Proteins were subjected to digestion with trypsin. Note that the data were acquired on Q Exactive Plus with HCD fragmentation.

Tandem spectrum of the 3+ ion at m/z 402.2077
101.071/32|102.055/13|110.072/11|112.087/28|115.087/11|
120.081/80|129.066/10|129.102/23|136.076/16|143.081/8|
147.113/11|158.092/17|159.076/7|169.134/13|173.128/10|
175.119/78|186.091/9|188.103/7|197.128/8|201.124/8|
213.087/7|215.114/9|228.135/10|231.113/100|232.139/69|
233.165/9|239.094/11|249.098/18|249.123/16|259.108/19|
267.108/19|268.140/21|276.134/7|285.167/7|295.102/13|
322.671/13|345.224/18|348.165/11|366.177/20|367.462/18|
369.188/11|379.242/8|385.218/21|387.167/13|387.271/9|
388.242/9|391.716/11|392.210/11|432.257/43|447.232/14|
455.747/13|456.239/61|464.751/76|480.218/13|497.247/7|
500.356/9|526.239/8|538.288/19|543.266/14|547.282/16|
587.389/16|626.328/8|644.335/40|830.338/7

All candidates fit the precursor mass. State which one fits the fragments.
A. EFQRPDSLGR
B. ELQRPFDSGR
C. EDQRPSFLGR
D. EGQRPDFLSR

A, peptide EFQRPDSLGR. In terms of matched b and y ions, the counts are 9 for A, 3 for B, 4 for C and 2 for D.

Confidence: very strong
Fragment matches: Imm-Q = 101.071, a1 = 102.055, Imm-R-NH3 = 112.087, Imm-F = 120.081, y1-NH3 = 158.092, int. SL-CO = 173.128, y1 = 175.119, int. SL = 201.124, int. PD = 213.087, y2-NH3 = 215.114, y2 = 232.139, a2 = 249.123, b2-H2O = 259.108, int. FQ = 276.134, int. QR = 285.167, y6^2+ = 322.671, y3 = 345.224, int. RPD = 369.188, b3-H2O = 387.167, y7-H2O^2+ = 391.716, y7-NH3^2+ = 392.210, y4 = 432.257, y8-H2O^2+ = 455.747, y8-NH3^2+ = 456.239, y8^2+ = 464.751, int. QRPD = 497.247, y9^2+ = 538.288, b4-H2O = 543.266, y5 = 547.282, y6-H2O = 626.328, y6 = 644.335